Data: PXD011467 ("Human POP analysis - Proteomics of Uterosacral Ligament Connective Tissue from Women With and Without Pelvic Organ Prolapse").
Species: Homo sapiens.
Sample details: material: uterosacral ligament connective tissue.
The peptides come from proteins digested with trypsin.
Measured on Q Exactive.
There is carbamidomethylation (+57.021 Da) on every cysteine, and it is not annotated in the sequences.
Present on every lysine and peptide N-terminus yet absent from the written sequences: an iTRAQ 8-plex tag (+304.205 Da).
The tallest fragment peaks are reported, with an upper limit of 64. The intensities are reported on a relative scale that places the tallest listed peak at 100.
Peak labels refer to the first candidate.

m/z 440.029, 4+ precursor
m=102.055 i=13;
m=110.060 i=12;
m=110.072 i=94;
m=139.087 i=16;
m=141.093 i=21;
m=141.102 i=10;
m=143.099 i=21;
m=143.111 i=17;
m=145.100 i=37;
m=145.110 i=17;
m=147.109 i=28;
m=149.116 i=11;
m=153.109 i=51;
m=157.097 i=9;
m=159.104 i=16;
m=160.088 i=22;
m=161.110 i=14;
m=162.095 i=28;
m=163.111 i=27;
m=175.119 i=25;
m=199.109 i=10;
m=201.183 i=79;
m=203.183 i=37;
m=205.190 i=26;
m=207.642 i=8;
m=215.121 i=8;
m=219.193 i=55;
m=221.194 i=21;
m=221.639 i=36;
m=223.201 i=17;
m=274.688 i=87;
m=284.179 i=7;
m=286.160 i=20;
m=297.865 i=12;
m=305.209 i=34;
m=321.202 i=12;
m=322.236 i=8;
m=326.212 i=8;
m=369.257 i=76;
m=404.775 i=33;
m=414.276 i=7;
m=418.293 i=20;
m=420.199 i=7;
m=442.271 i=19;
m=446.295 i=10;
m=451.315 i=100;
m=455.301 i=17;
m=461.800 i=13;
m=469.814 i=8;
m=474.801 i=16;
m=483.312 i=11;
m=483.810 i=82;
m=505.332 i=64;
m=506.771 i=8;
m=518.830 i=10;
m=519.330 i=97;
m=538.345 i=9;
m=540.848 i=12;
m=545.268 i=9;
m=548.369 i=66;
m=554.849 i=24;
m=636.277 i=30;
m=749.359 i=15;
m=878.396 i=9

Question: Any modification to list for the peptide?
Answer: No, nothing to report.

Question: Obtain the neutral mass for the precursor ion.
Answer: In daltons, 1756.087, from (m/z − 1.00728) × 4.

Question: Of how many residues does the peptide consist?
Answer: 9 amino acid residues.

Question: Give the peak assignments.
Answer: 451.315 [y1 +K]; 548.369 [y2 +P]; 274.688 [y2²⁺]; 369.257 [b1²⁺ +K]; 404.775 [b2²⁺ +A]; 455.301 [b3²⁺ +T]; 483.810 [b4²⁺ +G]; 519.330 [b5²⁺ +A]; 554.849 [b6²⁺ +A]; 446.295 [b3-H2O²⁺]; 474.801 [b4-H2O²⁺]; 305.209 [tag ion]

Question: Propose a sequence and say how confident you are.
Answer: KATGAATPK
ID confidence: 0.99

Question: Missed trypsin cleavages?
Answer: Missed cleavage count: 1; located after K1.

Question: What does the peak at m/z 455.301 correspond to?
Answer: m/z 455.301 is labelled b3²⁺, which refers to the first 3 residues (KAT), charge 2+.